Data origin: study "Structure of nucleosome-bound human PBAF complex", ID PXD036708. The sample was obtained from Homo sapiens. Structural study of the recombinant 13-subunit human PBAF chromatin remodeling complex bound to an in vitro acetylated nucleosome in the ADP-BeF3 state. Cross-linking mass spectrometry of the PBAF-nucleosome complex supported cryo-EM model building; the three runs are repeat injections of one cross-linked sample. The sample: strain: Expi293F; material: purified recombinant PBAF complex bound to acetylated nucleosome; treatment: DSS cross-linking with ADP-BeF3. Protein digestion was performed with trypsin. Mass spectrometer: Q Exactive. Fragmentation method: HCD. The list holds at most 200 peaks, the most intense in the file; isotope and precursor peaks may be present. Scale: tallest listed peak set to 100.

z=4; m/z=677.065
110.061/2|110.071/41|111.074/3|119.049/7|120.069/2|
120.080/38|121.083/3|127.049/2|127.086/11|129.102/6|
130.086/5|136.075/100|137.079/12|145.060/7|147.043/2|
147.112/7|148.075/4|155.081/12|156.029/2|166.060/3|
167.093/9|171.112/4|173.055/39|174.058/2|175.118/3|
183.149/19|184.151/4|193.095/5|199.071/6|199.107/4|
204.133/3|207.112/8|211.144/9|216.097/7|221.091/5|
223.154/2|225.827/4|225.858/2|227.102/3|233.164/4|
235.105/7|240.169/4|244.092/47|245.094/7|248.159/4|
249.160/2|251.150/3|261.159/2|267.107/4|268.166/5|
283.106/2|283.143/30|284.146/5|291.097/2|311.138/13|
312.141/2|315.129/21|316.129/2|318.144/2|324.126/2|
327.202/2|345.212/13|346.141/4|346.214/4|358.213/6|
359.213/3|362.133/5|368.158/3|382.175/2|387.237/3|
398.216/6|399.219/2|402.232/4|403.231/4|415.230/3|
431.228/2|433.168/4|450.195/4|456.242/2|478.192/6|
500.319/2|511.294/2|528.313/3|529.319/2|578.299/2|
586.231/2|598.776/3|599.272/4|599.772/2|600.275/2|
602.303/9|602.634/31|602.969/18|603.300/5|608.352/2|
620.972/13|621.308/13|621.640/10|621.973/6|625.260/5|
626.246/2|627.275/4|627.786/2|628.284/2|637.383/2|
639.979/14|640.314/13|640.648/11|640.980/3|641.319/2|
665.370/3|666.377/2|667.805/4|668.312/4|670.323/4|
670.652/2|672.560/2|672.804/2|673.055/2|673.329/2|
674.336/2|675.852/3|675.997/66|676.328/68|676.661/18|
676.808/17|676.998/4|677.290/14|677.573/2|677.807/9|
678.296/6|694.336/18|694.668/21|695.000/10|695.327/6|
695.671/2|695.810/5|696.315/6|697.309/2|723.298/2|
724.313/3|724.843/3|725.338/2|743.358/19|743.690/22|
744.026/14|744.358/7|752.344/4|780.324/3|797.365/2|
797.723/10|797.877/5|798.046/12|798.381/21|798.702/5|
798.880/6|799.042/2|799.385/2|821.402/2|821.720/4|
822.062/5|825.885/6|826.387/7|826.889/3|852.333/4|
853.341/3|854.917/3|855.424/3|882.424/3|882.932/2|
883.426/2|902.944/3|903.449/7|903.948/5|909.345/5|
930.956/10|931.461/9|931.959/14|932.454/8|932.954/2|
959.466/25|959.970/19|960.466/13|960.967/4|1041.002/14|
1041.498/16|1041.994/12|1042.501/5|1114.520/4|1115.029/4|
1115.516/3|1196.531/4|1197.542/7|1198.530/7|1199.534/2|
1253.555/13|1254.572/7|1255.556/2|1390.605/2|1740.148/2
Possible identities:
* DGAAYFYGPIFIHPEETEH[Carbamidomethyl]EPTK, 0.25
* DGAAYFYGPIFIHPEETE[Carbamidomethyl]HEPTK, 0.10
* DGAAYFYGPIFIHPEETEHE[Carbamidomethyl]PTK, 0.10
* DGAAYFYGPIFIHPE[Carbamidomethyl]ETEHEPTK, 0.10
Neutral mass: 2704.231 Da
Annotated peaks, taking the likeliest candidate:
- 110.071: Imm-H
- 111.074: Imm-H 13C
- 120.080: Imm-F
- 121.083: Imm-F 13C
- 127.086: int(GP-CO)
- 129.102: y1-H2O+
- 130.086: y1-NH3+
- 136.075: Imm-Y
- 137.079: Imm-Y 13C
- 145.060: a2+
- 147.112: y1+
- 155.081: int(GP)
- 171.112: int(PT-CO)
- 173.055: b2+
- 174.058: b2+ 13C
- 183.149: int(PI-CO)
- 184.151: int(PI-CO) 13C
- 193.095: int(YG-CO)
- 199.107: int(PT)
- 207.112: int(AY-CO)
- 211.144: int(PI)
- 216.097: a3+
- 221.091: int(YG)
- 223.154: int(IH-CO)
- 227.102: int(PE)
- 233.164: int(IF-CO)
- 235.105: int(AY)
- 244.092: b3+
- 245.094: b3+ 13C
- 248.159: y2+
- 251.150: int(IH)
- 261.159: int(IF)
- 268.166: int(GPI)
- 283.143: int(YF-CO)
- 284.146: int(YF-CO) 13C
- 311.138: int(YF)
- 312.141: int(YF) 13C
- 315.129: b4+
- 316.129: b4+ 13C
- 318.144: int(YGP)
- 327.202: y3-H2O+
- 345.212: y3+
- 346.214: y3+ 13C
- 358.213: int(PIF)
- 359.213: int(PIF) 13C
- 368.158: int(FYG)
- 382.175: int(AYF)
- 398.216: int(FIH)
- 399.219: int(FIH) 13C
- 415.230: int(GPIF)
- 431.228: int(YGPI)
- 450.195: a5+
- 456.242: y4-H2O+
- 478.192: b5+
- 586.231: int(PEETE)
- 608.352: int(PIFIH)
- 620.972: y15+++
- 621.308: y15+++ 13C
- 621.640: y15+++ 13C2
- 621.973: y15+++ 13C3
- 625.260: b6+
- 627.275: y10++
- 639.979: y16+++
- 640.314: y16+++ 13C
- 640.648: y16+++ 13C2
- 640.980: y16+++ 13C3
- 672.560: prec-H2O++++
- 672.804: prec-NH3++++
- 673.055: prec-NH3++++ 13C
- 694.336: y17+++
- 694.668: y17+++ 13C
- 695.000: y17+++ 13C2
- 695.810: y11++
- 696.315: y11++ 13C
- 743.358: y18+++
- 743.690: y18+++ 13C
- 744.026: y18+++ 13C2
- 744.358: y18+++ 13C3
- 752.344: y12++
- 825.885: y13++
- 826.387: y13++ 13C
- 826.889: y13++ 13C2
- 882.424: y14++
- 882.932: y14++ 13C
- 883.426: y14++ 13C2
- 930.956: y15++
- 931.461: y15++ 13C
- 931.959: y15++ 13C2
- 932.454: y15++ 13C3
- 959.466: y16++
- 959.970: y16++ 13C
- 960.466: y16++ 13C2
- 960.967: y16++ 13C3
- 1041.002: y17++
- 1041.498: y17++ 13C
- 1041.994: y17++ 13C2
- 1042.501: y17++ 13C3
- 1114.520: y18++
- 1115.029: y18++ 13C
- 1253.555: y10+
- 1390.605: y11+